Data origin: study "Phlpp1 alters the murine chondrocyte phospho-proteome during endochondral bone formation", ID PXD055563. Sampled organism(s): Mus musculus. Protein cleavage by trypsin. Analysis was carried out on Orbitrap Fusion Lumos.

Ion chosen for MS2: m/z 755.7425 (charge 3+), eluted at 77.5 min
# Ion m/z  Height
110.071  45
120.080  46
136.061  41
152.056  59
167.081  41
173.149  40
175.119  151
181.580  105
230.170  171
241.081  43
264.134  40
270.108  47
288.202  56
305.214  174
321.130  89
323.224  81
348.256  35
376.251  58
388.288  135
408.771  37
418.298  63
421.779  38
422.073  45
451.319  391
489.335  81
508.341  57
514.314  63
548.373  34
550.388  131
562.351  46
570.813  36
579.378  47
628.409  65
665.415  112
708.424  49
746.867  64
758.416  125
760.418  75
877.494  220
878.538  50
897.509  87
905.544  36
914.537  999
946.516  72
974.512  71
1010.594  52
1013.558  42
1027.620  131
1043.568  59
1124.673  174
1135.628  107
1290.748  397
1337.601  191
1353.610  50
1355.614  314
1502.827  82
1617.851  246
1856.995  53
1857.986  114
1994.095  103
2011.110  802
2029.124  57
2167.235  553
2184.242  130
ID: [+304.2071]-ALRPGDLPPS[+79.9663]PDDVK[+304.2071]
Confidence: 99%
Mods: a TMTpro tag on the N-terminus, phosphorylation on S10 and a TMTpro tag on K15 | Elemental formula: C85[13C]14H164N21[15N]4O32P | Calculated monoisotopic mass: 2264.2063 Da | Explained intensity: 46% | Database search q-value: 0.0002 | Protein's organism: Mus musculus | Measured neutral mass: 2264.206 Da | Residues whose order the peaks leave open: P4-D6, P9-S10, P11-D12
Matched peaks: y1 451.319 | y2 550.388 | y3 665.415 | y5 877.494 | b1 376.251 | b2 489.335 | b3 2+ 323.224 | b6 914.537 | b7 1027.620 | b7 2+ 514.314 | b8 1124.673 | y6-H3PO4 946.516 | y7-H3PO4 1043.568 | y8-H3PO4 2+ 570.813 | b3-NH3 628.409 | b6-NH3 897.509 | b7-NH3 1010.594 | b10-H3PO4 1290.748 | b12-H3PO4 1502.827 | b13-H3PO4 1617.851 | a1 348.256 | int PGD 270.108 | cleaved tag 305.214